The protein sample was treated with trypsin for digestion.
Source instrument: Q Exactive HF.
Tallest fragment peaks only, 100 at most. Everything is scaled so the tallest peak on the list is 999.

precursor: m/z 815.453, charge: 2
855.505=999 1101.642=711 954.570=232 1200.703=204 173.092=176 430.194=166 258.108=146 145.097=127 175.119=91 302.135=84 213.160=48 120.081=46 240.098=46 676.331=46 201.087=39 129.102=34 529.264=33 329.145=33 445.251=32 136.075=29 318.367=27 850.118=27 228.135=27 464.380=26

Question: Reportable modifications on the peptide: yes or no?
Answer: The answer is no.

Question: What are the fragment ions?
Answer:
y1	175.12
y5	445.25
y9	855.51
y10	954.57
y11	1101.64
y12	1200.70
b2	173.09
b3	302.14
b4	430.19
b5	529.26
b6	676.33
a2	145.10
internal AE	201.09
internal QV	228.14
internal EQ-H2O	240.10
internal EQ	258.11
internal AEQ	329.15
imm F	120.08

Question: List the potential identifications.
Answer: TAEQVFVPLTVGGGVR
How sure: 0.99

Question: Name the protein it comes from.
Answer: Imidazole glycerol phosphate synthase subunit HisF (hisF, A0ACD4BB62, Microbacterium maritypicum), residues 70 to 85.

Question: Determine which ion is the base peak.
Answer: m/z 855.505 represents y9, namely the last 9 residues (PLTVGGGVR), charge 1+.